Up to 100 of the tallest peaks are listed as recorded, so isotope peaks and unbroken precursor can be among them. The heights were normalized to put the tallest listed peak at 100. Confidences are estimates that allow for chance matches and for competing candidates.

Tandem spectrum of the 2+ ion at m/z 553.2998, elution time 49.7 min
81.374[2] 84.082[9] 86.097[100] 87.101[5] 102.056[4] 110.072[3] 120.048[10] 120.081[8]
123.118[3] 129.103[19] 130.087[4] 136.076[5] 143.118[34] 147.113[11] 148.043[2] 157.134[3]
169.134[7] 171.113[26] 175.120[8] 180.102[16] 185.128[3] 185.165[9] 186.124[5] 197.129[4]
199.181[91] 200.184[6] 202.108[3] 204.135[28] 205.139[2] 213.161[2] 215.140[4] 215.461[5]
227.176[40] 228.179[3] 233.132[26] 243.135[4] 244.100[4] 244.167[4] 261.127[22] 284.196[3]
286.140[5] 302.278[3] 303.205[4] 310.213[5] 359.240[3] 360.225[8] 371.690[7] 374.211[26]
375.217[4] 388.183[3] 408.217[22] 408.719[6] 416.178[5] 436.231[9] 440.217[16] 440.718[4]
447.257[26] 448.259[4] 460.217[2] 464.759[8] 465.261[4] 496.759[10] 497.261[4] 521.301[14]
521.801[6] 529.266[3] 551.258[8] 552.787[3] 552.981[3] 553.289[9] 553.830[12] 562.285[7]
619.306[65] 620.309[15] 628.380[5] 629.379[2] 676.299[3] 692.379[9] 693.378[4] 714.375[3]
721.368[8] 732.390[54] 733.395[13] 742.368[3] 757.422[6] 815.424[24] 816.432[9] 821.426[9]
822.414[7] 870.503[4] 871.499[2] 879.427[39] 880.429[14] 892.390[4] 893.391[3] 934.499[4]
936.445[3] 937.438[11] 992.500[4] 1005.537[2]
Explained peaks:
147.11  y1
204.14  y2
303.21  y3
360.23  y4
447.26  y5
562.29  y6
619.31  y7
732.39  y8
879.43  y9
440.22  y9^2
496.76  y10^2
227.18  b2
374.21  b3
129.10  y1-H2O
130.09  y1-NH3
186.12  y2-H2O
714.38  y8-H2O
815.42  y9-CH4SO
408.22  y9-CH4SO^2
464.76  y10-CH4SO^2
310.21  b3-CH4SO
199.18  a2
521.30  parent-CH4SO^2
233.13  int(LM(ox)-CO)
261.13  int(LM(ox))
286.14  int(IGD)
84.08  Imm-K-NH3
86.10  Imm-L/I
87.10  Imm-L/I 13C
200.18  a2 13C
205.14  y2 13C
228.18  b2 13C
375.22  b3 13C
408.72  y9-CH4SO^2 13C
440.72  y9^2 13C
448.26  y5 13C
465.26  y10-CH4SO^2 13C
497.26  y10^2 13C
521.80  parent-CH4SO^2 13C
620.31  y7 13C
733.40  y8 13C
816.43  y9-CH4SO 13C
880.43  y9 13C
ID: LLM(ox)IGDSGVGK - 95%; else LLM(ox)LGDSGVGK - 5%
Modifications: oxidation on M3 | Molecular formula: C47H84N12O16S | Monoisotopic mass: 1104.5849 Da | Precursor mass error: +0.1 ppm
Probably mixed in: VALESM(ox)VLAR (2+, m/z 552.81): b2 171.11, y1 175.12, b3 284.20, y3 359.24, y6 692.38, y7 821.43, y8 934.50, y9 1005.54

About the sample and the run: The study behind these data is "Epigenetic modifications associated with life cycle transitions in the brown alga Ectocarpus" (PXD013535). The sample material stems from Ectocarpus siliculosus. Sample details: strain: Ec32; material: histones from isolated nuclei; extract: acid-extracted histones, SDS-PAGE gel band, protease digest. Cleaved with trypsin. Setup: Q Exactive HF-X, HCD.